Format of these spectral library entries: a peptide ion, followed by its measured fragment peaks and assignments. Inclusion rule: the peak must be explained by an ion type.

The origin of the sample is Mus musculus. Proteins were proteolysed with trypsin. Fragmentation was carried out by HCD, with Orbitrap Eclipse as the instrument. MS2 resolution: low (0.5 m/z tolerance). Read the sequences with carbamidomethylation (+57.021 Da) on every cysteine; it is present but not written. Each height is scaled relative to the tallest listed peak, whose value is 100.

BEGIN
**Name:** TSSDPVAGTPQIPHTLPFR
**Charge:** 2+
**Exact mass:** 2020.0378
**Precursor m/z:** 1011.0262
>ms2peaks
867.55/100 <y7>
816.14/57 <y15++>
419.33/38 <y3>
1002.05/15 <precursor-H2O++>
391.20/14 <b4>
980.74/13 <y8>
633.34/10 <y5>
709.17/10 <y13-H2O++>
587.21/10 <b6>
532.44/10 <y4>
658.25/8 <b7>
488.47/8 <b5>
373.16/7 <b4-H2O>
514.37/6 <y4-H2O>
868.48/5 <y7 isotope>
189.11/5 <b2>
470.29/5 <b5-H2O>
END
Confidence in the match: almost certain

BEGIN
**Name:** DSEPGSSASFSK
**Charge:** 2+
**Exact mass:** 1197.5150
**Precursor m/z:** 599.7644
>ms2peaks
867.43/100 <y9>
434.30/73 <y9++>
314.08/22 <b3-H2O>
770.47/18 <y8>
185.07/17 <b2-H2O>
868.30/13 <y9 isotope>
348.24/13 <y7-H2O++>
468.18/11 <y4 or b5-H2O>
203.04/10 <b2>
486.36/10 <b5>
713.49/9 <y7>
626.36/9 <y6>
234.26/6 <y2>
996.59/5 <y10>
849.39/5 <y9-H2O>
332.11/4 <b3>
539.33/3 <y5>
END
Confidence in the match: almost certain

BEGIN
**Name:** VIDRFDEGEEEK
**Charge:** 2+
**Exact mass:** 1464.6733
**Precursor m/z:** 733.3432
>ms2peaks
746.50/100 <b6>
724.38/90 <precursor-H2O++>
1061.50/88 <b9>
276.26/51 <y2>
875.50/46 <b7>
387.21/45 <y3-H2O>
720.28/40 <y6>
185.16/34 <a2>
591.30/30 <y5>
932.51/27 <b8>
569.82/25 <y9++>
534.35/21 <y4>
213.19/19 <b2>
405.19/19 <y3>
702.34/18 <y6-H2O>
END
Confidence in the match: almost certain